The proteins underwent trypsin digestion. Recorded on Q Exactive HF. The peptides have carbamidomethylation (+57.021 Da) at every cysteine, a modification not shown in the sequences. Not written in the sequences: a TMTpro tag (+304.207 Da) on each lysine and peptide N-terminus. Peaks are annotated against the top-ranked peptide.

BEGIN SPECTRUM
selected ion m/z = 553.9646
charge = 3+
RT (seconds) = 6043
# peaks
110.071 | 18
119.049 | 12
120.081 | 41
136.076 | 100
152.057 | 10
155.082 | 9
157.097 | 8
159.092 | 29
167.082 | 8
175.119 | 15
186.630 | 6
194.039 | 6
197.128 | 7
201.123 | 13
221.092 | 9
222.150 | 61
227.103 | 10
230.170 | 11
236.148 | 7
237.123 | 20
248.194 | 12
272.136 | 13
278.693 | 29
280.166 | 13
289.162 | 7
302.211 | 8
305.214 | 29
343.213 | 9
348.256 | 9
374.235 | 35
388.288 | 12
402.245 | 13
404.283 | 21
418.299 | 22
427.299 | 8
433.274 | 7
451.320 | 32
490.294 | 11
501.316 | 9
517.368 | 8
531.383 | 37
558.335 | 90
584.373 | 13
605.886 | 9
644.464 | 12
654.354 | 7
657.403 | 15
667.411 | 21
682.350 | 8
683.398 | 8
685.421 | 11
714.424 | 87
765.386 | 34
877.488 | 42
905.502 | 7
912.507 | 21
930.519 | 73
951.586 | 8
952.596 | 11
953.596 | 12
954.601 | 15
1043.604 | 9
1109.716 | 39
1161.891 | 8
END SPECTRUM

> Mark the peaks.
  175.119 y1 +R
  289.162 y2 +N
  402.245 y3 +L
  501.316 y4 +V
  558.335 y5 +G
  657.403 y6 +V
  714.424 y7 +G
  877.488 y8 +Y
  682.350 b3 +S[Phospho]PL
  272.136 y2-NH3
  584.373 b3-H3PO4
  685.421 b4-H3PO4
  765.386 b4-H2O
  905.502 b6-H3PO4
  654.354 a3
  136.076 imm. Y
  305.214 intact tag

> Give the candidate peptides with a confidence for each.
S[Phospho]PLTYGVGVLNR
Match confidence: 0.99

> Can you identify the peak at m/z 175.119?
Ion: y1. m/z: 175.119. Corresponds to the last residue (R), charge 1+.